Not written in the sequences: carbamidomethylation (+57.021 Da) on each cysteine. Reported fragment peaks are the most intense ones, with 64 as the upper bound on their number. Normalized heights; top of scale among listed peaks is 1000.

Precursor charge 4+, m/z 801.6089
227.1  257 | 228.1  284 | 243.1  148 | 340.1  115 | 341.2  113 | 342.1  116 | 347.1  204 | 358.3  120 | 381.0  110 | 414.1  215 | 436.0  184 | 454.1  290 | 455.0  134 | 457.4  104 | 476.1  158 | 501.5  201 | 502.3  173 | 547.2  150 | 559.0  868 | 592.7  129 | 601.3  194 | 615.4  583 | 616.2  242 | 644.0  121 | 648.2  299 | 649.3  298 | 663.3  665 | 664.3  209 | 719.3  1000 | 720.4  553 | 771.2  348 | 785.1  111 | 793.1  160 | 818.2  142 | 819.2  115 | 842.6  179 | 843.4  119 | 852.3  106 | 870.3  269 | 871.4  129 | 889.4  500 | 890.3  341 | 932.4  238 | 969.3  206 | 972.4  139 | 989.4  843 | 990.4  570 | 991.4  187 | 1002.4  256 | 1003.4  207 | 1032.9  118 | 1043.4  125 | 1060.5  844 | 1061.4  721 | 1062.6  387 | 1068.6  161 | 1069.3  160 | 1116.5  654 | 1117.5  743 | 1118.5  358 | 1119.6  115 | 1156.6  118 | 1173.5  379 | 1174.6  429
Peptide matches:
1. EHFPEMVVVADTCLCEYTDHGHCGLVK (prob. 90%)
Formula: C137H207N37O44S4
Calculated mass: 3202.3980 Da
Mass error: +2.6 ppm
Intensity explained: 16%
Backbone bonds with an ion: 6 of 26
Source protein: Delta-aminolevulinic acid dehydratase (hemB, P30950)
Species: Bacillus subtilis
Neutral mass: 3202.406 Da
Ions assigned: y2-18 228.1 | b3 414.1 | b7^2 436.0 | y11^2 644.0 | b6 771.2 | b7-18 852.3 | b7 870.3 | b7+i 871.4 | y8-18 889.4 | y8-18+i 890.3 | b8 969.3 | y17^2 1032.9 | b9 or y18^2 1068.6

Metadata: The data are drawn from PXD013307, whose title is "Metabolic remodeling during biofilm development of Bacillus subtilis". The sample comes from Bacillus subtilis subsp. subtilis NCIB 3610 = ATCC 6051 = DSM 10. The digesting enzyme was trypsin. Fragmentation mode: HCD. Expect fragment mass errors of up to 0.5 m/z.